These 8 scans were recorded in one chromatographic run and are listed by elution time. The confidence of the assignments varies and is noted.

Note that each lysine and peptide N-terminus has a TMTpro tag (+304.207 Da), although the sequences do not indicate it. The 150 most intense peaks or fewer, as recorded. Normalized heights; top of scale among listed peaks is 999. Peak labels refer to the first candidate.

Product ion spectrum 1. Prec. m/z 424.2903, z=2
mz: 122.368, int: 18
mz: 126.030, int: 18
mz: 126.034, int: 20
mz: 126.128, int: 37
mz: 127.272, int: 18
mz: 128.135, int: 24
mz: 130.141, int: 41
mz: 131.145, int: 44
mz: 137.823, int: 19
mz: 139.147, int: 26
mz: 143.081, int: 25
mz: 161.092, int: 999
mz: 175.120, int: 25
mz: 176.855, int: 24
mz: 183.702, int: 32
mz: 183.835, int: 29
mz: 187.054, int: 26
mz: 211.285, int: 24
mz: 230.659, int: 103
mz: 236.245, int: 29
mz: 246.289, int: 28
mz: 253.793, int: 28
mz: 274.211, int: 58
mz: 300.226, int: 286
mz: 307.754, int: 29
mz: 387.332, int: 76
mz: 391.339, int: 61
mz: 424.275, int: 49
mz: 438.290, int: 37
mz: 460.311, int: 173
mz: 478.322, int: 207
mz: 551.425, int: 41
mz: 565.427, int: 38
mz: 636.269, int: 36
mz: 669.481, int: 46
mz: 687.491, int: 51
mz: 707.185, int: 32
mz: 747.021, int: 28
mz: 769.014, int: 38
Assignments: no ion series assigned
First choice: unknown

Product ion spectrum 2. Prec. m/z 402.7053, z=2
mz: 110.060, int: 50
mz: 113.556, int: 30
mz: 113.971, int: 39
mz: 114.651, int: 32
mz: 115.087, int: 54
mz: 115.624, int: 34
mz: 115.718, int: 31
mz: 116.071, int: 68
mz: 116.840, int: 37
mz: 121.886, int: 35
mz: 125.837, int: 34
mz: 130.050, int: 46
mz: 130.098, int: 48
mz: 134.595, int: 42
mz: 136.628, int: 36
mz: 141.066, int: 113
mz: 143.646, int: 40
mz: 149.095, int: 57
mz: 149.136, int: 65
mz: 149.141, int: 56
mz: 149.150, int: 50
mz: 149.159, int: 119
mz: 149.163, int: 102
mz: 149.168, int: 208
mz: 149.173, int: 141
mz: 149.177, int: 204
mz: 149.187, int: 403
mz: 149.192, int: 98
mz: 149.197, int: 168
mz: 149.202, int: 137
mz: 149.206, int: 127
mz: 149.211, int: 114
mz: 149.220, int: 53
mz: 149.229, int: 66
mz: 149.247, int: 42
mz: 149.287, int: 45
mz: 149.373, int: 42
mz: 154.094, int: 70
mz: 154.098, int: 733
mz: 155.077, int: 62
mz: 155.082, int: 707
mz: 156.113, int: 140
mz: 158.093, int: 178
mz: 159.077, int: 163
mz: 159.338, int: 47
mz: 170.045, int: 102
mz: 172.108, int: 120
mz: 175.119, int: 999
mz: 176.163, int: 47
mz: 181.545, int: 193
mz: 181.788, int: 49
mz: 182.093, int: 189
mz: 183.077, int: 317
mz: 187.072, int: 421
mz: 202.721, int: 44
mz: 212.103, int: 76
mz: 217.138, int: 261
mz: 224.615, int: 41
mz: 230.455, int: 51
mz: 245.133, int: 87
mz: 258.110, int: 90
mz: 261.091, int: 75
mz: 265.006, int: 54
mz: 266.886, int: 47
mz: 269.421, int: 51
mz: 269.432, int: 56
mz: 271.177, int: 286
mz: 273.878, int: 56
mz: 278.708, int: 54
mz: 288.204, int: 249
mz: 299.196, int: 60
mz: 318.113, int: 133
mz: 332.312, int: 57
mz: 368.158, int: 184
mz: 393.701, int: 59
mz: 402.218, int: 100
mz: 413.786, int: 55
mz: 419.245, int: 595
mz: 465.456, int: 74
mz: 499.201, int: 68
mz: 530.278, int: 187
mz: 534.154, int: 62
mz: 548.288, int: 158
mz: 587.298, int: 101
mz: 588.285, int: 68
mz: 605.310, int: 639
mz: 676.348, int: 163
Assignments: no ion series assigned
First choice: none found

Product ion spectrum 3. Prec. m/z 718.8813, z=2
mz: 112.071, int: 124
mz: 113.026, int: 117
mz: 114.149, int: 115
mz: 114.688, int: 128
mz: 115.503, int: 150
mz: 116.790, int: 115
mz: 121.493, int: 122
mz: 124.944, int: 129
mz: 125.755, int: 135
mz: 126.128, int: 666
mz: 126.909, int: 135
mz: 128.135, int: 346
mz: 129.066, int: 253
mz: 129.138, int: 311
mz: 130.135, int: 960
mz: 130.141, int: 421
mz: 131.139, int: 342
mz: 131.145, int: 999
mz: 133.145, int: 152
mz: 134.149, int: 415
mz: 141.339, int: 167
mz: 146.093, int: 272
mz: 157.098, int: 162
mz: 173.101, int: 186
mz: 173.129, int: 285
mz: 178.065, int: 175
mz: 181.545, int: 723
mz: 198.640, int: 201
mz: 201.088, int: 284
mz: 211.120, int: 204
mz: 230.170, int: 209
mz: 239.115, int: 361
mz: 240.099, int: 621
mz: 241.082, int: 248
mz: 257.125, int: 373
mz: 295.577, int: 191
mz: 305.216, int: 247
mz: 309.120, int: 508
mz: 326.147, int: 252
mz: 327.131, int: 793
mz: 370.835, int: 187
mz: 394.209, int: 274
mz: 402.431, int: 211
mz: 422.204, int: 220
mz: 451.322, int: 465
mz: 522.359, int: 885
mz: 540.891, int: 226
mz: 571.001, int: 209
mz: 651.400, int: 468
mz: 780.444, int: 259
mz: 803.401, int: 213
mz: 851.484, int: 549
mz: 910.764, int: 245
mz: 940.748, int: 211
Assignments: no ion series assigned
First choice: no reliable match

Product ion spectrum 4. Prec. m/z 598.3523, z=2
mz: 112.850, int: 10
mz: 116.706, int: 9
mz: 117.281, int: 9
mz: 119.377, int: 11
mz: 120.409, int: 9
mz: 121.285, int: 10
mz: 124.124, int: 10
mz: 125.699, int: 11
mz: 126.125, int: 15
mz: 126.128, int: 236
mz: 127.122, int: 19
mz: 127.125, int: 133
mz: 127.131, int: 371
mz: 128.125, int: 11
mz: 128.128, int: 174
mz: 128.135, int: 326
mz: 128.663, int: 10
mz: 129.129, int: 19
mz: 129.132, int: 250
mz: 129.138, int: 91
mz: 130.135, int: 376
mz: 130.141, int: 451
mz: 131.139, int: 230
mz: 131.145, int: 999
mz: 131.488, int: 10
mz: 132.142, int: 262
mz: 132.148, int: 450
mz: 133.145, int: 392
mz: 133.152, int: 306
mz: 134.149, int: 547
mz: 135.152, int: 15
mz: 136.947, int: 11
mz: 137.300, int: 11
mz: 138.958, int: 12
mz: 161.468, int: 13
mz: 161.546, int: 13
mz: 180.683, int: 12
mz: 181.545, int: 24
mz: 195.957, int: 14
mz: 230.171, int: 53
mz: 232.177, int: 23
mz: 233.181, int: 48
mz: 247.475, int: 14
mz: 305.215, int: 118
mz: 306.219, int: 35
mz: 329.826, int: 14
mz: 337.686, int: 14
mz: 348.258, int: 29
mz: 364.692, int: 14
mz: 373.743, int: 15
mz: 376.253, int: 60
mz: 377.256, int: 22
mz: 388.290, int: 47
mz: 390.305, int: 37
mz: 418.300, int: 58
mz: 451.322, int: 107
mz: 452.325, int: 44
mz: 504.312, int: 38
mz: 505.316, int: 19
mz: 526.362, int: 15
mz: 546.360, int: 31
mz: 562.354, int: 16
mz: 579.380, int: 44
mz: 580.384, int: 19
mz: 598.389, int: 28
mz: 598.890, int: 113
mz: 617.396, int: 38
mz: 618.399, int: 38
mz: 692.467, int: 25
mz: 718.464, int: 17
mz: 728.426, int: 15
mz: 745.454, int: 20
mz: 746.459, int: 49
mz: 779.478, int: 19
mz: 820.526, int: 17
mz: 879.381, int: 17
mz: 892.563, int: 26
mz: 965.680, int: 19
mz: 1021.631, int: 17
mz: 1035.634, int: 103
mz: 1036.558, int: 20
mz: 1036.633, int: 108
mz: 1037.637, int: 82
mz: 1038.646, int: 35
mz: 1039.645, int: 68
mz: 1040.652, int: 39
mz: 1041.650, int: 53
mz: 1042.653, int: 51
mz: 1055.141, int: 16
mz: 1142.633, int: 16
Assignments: no ion series assigned
First choice: not identified

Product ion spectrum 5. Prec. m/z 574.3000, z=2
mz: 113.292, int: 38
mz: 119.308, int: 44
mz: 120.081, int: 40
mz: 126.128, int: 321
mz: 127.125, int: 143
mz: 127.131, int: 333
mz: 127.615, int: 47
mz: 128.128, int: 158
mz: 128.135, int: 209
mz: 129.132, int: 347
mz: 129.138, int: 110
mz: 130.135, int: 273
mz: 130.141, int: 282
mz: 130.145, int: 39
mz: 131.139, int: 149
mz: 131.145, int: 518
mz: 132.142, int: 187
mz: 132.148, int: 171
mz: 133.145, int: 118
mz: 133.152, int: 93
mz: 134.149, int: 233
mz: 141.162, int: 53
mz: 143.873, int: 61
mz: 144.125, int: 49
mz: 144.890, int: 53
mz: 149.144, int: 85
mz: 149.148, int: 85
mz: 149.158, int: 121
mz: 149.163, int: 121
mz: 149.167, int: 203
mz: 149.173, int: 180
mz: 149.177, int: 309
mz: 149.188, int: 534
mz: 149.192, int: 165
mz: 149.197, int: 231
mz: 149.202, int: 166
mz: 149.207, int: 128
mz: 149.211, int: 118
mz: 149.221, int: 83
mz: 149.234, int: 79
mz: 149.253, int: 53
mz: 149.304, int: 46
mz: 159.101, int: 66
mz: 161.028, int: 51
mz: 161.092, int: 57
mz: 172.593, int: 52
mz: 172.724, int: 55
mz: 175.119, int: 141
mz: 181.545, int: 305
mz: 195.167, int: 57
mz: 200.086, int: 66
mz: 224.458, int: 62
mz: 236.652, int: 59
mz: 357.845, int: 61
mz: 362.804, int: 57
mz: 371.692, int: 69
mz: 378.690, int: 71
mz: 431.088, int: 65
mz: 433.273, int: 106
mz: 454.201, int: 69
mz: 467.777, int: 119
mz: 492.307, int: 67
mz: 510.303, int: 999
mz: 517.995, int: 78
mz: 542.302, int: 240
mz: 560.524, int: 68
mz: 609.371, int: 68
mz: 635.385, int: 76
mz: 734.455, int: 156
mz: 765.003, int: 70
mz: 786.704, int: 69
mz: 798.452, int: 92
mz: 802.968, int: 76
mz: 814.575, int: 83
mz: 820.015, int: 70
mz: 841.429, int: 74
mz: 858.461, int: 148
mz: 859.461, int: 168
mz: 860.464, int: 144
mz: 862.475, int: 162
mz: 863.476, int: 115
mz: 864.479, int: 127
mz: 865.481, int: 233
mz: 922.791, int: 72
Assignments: no ion series assigned
First choice: not identified

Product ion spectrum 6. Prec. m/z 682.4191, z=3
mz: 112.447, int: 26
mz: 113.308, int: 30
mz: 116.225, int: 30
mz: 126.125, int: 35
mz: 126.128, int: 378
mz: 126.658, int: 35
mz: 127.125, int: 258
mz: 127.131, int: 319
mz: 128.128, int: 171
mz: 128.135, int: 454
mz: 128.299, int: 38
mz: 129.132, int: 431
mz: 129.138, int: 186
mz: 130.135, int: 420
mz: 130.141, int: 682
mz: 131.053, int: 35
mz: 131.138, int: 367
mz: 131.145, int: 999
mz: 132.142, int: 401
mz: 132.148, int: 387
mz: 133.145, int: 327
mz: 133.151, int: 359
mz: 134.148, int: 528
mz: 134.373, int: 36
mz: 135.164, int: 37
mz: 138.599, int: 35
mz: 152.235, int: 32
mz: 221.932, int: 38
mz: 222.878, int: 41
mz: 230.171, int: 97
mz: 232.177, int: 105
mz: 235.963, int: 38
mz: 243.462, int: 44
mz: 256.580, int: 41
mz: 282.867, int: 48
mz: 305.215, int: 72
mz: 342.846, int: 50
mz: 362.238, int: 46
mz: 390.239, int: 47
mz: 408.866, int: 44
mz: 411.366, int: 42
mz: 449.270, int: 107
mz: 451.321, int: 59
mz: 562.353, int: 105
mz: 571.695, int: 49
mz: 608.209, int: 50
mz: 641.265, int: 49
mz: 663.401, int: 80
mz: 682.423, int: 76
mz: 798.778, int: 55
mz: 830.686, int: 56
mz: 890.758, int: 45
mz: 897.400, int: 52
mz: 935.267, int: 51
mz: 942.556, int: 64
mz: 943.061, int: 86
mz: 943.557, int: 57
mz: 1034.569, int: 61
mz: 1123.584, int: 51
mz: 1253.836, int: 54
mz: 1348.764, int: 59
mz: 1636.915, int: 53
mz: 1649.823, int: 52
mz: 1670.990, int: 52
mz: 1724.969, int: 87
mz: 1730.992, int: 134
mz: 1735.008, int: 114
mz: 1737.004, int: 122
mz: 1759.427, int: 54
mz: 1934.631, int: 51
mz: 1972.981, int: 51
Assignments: {"451.321": "y1 +K", "362.238": "b1 +G", "449.270": "b2 +S", "562.353": "b3 +L", "663.401": "b4 +T", "1034.569": "b7 +LEE", "682.423": "p^3+", "305.215": "intact tag", "126.125": "tag reporter", "126.128": "tag reporter", "127.125": "tag reporter", "127.131": "tag reporter", "128.128": "tag reporter", "128.135": "tag reporter", "129.132": "tag reporter", "129.138": "tag reporter", "130.135": "tag reporter", "130.141": "tag reporter", "131.138": "tag reporter", "131.145": "tag reporter", "132.142": "tag reporter", "132.148": "tag reporter", "133.145": "tag reporter", "133.151": "tag reporter", "134.148": "tag reporter", "135.164": "tag reporter"}
First choice: GSLTLEEKQK
Confidence in the match: fairly confident, 85%
Elemental formula: C72[13C]21H160N16[15N]6O27
Precursor error: +0.2 ppm
Explained intensity: 75%

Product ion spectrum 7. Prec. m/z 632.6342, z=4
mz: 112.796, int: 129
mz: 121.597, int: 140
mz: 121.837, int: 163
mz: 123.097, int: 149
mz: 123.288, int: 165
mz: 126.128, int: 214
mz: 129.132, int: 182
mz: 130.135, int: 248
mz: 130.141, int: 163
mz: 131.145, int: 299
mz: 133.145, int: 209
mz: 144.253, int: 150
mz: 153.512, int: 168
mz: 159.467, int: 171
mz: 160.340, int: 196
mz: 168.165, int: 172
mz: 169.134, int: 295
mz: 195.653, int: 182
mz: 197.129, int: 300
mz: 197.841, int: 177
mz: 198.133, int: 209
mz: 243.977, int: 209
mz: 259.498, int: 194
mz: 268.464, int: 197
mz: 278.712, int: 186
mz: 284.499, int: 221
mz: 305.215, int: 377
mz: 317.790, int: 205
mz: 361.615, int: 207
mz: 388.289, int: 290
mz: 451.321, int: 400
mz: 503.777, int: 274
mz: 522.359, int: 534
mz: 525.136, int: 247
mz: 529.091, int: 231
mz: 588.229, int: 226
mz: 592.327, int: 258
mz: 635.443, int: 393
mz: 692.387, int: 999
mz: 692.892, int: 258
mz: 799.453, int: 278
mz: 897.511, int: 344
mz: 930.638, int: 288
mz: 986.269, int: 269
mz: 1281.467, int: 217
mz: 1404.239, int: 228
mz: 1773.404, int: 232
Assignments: {"451.321": "y1 +K", "522.359": "y2 +A", "635.443": "y3 +L", "930.638": "y6 +PVV", "592.327": "b3 +ESA", "692.387": "b7^2+", "799.453": "b9^2+ +LT", "897.511": "b11^2+ +PV", "305.215": "intact tag", "126.128": "tag reporter", "129.132": "tag reporter", "130.135": "tag reporter", "130.141": "tag reporter", "131.145": "tag reporter", "133.145": "tag reporter", "692.892": "b7^2+ isotope"}
First choice: ESATEEKLTPVVLAK
Confidence in the match: fairly confident, 95%
Elemental formula: C95[13C]21H198N20[15N]6O34
Precursor error: -0.5 ppm
Explained intensity: 46%

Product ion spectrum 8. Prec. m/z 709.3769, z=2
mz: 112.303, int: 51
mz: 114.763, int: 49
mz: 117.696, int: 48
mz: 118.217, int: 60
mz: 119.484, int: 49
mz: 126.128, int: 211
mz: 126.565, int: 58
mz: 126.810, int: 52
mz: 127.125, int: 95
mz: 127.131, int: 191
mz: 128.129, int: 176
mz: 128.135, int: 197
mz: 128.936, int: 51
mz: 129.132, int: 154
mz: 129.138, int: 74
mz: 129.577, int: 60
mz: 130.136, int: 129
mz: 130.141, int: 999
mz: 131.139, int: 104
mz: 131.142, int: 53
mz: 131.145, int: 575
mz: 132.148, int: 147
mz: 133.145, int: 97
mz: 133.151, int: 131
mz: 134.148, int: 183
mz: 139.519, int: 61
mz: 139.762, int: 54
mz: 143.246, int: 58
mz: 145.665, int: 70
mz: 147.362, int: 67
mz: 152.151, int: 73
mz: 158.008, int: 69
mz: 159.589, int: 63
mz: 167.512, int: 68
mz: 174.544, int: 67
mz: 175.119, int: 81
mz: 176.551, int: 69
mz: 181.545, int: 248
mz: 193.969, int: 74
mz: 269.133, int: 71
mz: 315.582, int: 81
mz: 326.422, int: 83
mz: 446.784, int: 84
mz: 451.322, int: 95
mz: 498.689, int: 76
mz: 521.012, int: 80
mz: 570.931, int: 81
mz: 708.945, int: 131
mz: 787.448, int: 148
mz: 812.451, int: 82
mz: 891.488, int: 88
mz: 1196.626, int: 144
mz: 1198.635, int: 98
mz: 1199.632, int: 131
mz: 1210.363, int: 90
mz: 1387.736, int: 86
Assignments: {"175.119": "y1 +R", "787.448": "b4", "126.128": "tag reporter", "127.125": "tag reporter", "127.131": "tag reporter", "128.129": "tag reporter", "128.135": "tag reporter", "129.132": "tag reporter", "129.138": "tag reporter", "130.136": "tag reporter", "130.141": "tag reporter", "131.139": "tag reporter", "131.142": "tag reporter", "131.145": "tag reporter", "132.148": "tag reporter", "133.145": "tag reporter", "133.151": "tag reporter", "134.148": "tag reporter"}
First choice: DNPRASSPNR
Confidence in the match: tentative, 50%

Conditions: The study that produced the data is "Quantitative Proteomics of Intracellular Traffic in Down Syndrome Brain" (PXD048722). This one is from Mus musculus. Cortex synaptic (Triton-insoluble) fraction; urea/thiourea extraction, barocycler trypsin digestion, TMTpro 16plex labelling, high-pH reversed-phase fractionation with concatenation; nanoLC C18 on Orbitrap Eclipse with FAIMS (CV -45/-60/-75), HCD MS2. Sample details: strain: Ts65Dn x B6C3F1 offspring; material: cerebral cortex synaptic fraction; extract: Triton-insoluble synaptic fraction. The protease used was trypsin.